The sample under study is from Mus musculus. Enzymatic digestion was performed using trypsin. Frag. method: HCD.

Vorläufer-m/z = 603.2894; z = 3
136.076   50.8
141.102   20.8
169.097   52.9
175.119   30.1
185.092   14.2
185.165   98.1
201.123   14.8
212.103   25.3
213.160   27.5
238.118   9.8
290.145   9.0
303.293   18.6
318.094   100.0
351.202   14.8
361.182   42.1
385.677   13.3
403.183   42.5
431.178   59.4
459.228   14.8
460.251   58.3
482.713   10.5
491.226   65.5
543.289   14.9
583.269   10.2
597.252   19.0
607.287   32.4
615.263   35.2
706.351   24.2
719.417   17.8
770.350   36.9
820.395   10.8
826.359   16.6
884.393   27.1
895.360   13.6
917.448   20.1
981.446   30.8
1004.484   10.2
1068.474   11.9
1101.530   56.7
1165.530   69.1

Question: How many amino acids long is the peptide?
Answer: A total of 16 residues.

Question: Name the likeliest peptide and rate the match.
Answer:
* VIPAC(+45.99)LPSPNYM(+15.99)VADR, near certain, 99%

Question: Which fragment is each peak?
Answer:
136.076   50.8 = Y immonium
141.102   20.8 = int PA-CO
169.097   52.9 = int PA
175.119   30.1 = y1
185.092   14.2 = int PS
185.165   98.1 = a2
201.123   14.8 = unassigned
212.103   25.3 = int PN
213.160   27.5 = b2
238.118   9.8 = unassigned
290.145   9.0 = y2
303.293   18.6 = unassigned
318.094   100.0 = int PAC(+45.99)
351.202   14.8 = unassigned
361.182   42.1 = y3
385.677   13.3 = y6 2+
403.183   42.5 = unassigned
431.178   59.4 = int IPAC(+45.99)
459.228   14.8 = y8-CH4SO 2+
460.251   58.3 = y4
482.713   10.5 = y8-NH3 2+
491.226   65.5 = y8 2+
543.289   14.9 = y5-CH4SO
583.269   10.2 = y10 2+
597.252   19.0 = unassigned
607.287   32.4 = y5
615.263   35.2 = int PAC(+45.99)LPS
706.351   24.2 = y6-CH4SO
719.417   17.8 = unassigned
770.350   36.9 = y6
820.395   10.8 = y7-CH4SO
826.359   16.6 = unassigned
884.393   27.1 = y7
895.360   13.6 = unassigned
917.448   20.1 = y8-CH4SO
981.446   30.8 = y8
1004.484   10.2 = y9-CH4SO
1068.474   11.9 = y9
1101.530   56.7 = y10-CH4SO
1165.530   69.1 = y10

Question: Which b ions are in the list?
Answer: b2.

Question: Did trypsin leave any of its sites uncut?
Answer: None present.

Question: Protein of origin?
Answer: Plasminogen (Plg, P20918), residues 683 to 698.